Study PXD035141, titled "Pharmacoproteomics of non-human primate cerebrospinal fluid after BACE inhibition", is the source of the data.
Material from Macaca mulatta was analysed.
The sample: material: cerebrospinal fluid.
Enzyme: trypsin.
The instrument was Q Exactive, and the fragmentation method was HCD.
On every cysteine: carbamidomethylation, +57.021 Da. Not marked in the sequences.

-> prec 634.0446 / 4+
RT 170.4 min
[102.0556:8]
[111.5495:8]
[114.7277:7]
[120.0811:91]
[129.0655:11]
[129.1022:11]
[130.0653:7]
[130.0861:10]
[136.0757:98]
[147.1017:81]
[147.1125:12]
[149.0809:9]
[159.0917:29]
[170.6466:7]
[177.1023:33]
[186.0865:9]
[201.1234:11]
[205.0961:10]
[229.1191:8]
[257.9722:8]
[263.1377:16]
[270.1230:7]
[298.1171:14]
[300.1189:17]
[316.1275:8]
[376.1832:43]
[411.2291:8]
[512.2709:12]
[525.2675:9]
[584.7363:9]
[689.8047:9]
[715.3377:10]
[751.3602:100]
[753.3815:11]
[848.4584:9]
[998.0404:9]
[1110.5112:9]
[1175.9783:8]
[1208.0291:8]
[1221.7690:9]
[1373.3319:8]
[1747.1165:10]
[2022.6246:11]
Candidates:
- GFYPSDIVVEWESSGQPENTYK at M+1 (highly likely)
Elemental formula: C115H162N26O39
Theoretical neutral mass: 2531.1492 Da
Intensity explained: 69%
Cleavages seen: 6 of 21
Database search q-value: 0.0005
Observed mass: 2532.149 Da (M+1 peak)
Order not fixed by the main ion series: G1-F2, Y3-E12, S13-Q16, P17-E18, T20-Y21
Interpreted peaks: 102.0556 imm E | 120.0811 imm F | 129.1022 y1-H2O | 130.0861 y1-NH3 | 136.0757 imm Y | 147.1125 y1 | 159.0917 imm W | 177.1023 a2 | 186.0865 internal GQ | 201.1234 internal DI-CO | 205.0961 b2 | 229.1191 internal DI | 263.1377 y4++ | 298.1171 internal EW-H2O | 300.1189 internal PSD | 316.1275 internal EW | 376.1832 y6++ | 411.2291 y3 | 512.2709 internal PSDIV | 525.2675 y4 | 751.3602 y6 | 1110.5112 y10